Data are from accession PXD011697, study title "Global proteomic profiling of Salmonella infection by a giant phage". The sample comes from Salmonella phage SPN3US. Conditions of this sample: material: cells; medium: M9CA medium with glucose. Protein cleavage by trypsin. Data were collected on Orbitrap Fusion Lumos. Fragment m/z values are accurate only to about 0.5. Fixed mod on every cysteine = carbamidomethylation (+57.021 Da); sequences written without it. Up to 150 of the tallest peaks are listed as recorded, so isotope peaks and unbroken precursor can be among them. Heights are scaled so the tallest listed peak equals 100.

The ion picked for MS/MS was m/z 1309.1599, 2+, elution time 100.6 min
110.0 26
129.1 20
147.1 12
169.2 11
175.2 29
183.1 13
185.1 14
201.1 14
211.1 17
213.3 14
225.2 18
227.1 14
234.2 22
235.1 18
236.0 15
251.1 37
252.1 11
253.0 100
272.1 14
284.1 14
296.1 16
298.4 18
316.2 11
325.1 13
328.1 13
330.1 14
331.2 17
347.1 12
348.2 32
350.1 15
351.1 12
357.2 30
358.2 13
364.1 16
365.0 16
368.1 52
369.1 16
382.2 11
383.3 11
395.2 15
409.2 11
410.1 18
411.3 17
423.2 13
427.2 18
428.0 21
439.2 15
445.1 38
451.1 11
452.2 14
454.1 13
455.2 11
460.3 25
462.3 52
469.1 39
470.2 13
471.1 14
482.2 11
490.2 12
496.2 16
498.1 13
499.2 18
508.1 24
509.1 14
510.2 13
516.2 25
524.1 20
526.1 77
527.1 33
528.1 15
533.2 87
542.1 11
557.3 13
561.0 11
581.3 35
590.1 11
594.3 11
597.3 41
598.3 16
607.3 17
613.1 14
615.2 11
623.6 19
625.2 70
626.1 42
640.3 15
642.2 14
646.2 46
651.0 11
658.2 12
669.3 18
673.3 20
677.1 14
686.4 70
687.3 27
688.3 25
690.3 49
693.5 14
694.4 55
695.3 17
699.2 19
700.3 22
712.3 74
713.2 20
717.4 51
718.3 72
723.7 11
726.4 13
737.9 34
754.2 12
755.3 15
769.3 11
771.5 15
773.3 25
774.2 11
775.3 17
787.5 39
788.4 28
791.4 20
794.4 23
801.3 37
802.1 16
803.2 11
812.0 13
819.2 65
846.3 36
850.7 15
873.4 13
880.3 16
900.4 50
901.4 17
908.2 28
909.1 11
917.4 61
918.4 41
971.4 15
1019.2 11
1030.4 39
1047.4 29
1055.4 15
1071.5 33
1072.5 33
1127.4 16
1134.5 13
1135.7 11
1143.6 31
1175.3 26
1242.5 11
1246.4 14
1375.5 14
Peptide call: [Gln->pyro-Glu]-QALNNGHTVEQAEVLLAEALANNSK (0.90)
Monoisotopic mass: 2616.3144 Da | Precursor mass error: -3.5 ppm | Cleavages seen: 21 of 24 | Protein match: Uncharacterized protein (SPN3US_0038, G5DED1) | Protein positions: 159-183 | Organism: Salmonella phage | Measured neutral mass: 2616.305 Da | Stretches of unproven order: Q1-A2, V9-E10, Q11-A12
Matched peaks: imm H = 110.0, y1 = 147.1, b2 = 183.1, y2 = 234.2, b3 = 296.1, y3-H2O = 330.1, y3 = 348.2, b4 = 410.1, y4 = 462.3, y5-NH3 = 516.2, b5 = 524.1, y5 = 533.2, b6 = 581.3, y6 = 646.2, y13++ = 686.4, a7 = 690.3, b7-H2O or y7-NH3 = 700.3, y7 = 717.4, b7 = 718.3, b14++ = 737.9, b8-H2O = 801.3, b8-H2O M+1 = 802.1, b8 = 819.2, y8 = 846.3, y9 = 917.4, y10 = 1030.4, b10 = 1047.4, y11 = 1143.6, b12 = 1246.4, b13 = 1375.5